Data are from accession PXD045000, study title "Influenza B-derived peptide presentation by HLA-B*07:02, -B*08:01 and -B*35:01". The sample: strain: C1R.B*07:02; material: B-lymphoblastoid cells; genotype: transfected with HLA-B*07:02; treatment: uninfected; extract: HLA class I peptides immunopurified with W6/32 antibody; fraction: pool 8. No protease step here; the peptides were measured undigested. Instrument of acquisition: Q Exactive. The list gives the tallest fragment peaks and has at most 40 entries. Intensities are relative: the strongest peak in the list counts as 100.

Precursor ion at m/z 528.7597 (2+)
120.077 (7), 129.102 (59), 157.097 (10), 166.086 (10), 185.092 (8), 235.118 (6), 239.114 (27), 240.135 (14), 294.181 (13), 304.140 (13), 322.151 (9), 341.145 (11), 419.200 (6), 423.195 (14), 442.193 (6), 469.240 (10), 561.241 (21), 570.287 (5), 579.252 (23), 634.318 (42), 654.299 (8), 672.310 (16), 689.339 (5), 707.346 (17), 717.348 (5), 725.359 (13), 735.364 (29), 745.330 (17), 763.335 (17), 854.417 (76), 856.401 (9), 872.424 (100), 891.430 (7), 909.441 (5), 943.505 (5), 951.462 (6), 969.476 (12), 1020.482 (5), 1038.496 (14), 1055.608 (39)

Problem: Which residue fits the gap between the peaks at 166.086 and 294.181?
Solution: The gap is 128.095, which matches lysine (K), residue mass 128.095.

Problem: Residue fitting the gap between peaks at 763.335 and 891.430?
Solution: Gap: 128.095 | Match: lysine (K) | Residue mass: 128.095

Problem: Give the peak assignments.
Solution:
mz,ion
166.086,y1 +F
294.181,y2 +K
634.318,y5 +PNE
735.364,y6 +T
872.424,y7 +H
969.476,y8 +P
185.092,b2 +SP
322.151,b3 +H
423.195,b4 +T
763.335,b7 +PNE
891.430,b8 +K
717.348,y6-H2O
854.417,y7-H2O
951.462,y8-H2O
304.140,b3-H2O
745.330,b7-H2O
157.097,a2
235.118,internal-PH
239.114,internal-HT
341.145,internal-PNE
442.193,internal-TPNE
469.240,internal-PNEK

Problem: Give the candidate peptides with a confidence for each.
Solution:
1) SPHTPNEKF	99%